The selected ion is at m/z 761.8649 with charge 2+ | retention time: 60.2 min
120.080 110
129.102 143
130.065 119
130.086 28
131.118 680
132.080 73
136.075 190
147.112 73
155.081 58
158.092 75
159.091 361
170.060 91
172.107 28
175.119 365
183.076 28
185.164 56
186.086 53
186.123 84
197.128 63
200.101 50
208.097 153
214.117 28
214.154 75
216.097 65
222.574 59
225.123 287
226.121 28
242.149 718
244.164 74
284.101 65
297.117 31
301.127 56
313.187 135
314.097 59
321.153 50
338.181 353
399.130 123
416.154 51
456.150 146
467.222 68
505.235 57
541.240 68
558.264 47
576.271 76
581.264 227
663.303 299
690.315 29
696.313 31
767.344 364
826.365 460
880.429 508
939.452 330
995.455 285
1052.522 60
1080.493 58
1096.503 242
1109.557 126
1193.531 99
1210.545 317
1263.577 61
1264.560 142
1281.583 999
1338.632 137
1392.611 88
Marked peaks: 175.119 = y1, 338.181 = y2, 467.222 = y3, 581.264 = y4, 767.344 = y5, 880.429 = y6, 995.455 = y7, 1096.503 = y8, 1210.545 = y9, 1281.583 = y10, 242.149 = b2, 313.187 = b3, 158.092 = y1-NH3, 321.153 = y2-NH3, 1263.577 = y10-H2O, 1264.560 = y10-NH3, 1392.611 = y11-NH3, 696.313 = y11-H2O++, 225.123 = b2-NH3, 214.154 = a2, 172.107 = internal QA-CO, 186.086 = internal AN, 200.101 = internal QA, 216.097 = internal NT, 136.075 = immonium Y, 159.091 = immonium W
Best hit: LQANTDLWNEYR [secure, 99%]
Share of listed intensity explained: 59% | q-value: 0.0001 | Protein's organism: Mus musculus | Measured neutral mass: 1521.715 Da | Order taken from the database: L1-Q2
Likely co-fragmented peptide: WGGDGLLYSASQDR/2 at m/z 762.85, with 301.127 = b3, 416.154 = b4, 505.235 = y4, 576.271 = y5, 663.303 = y6, 826.365 = y7, 939.452 = y8, 1109.557 = y10, 1338.632 = y13

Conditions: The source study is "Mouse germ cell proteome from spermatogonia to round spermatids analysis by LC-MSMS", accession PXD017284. The biological source of the sample is Mus musculus. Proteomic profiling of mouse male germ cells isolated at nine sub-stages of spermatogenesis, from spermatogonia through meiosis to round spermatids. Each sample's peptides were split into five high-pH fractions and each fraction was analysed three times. Recorded for this sample: material: male germ cells; fraction: fraction 2. The enzyme used for digestion was trypsin. Instrument used: Q Exactive HF. Fragmentation used: HCD.